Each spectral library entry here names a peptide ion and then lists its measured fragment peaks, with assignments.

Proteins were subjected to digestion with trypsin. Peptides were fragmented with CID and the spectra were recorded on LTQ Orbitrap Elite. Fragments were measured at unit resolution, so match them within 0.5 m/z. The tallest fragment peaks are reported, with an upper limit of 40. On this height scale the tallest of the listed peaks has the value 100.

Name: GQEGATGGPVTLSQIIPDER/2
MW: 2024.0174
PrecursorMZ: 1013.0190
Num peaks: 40
304.16 22 y2
499.23 4 y4-17
509.29 4
516.19 100 y4
629.31 34 y5
640.39 4 b8-18
742.36 13 y6
818.50 3 y16-18^2+
836.45 5 b10-18
854.42 6 b10
870.48 7 y7
920.43 4 y18^2+
937.39 4 b11-18
939.57 4 y8-18
955.37 4 b11
957.49 29 y8
1050.63 7 b12-18
1068.46 9 b12
1070.61 16 y9
1113.69 5
1171.62 30 y10
1172.71 4 y10 isotope
1224.89 3
1242.69 4
1265.63 3 b14-18
1283.73 4 b14
1367.82 18 y12
1378.69 9 b15-18
1396.66 14 b15
1424.84 8 y13
1473.81 4
1474.81 5
1481.83 17 y14
1491.88 25 b16-18
1492.94 8 b16-18 isotope
1509.13 4
1509.81 54 b16
1510.72 5 b16 isotope
1582.95 8 y15
1721.86 6 b18
Chance of being right: 0.99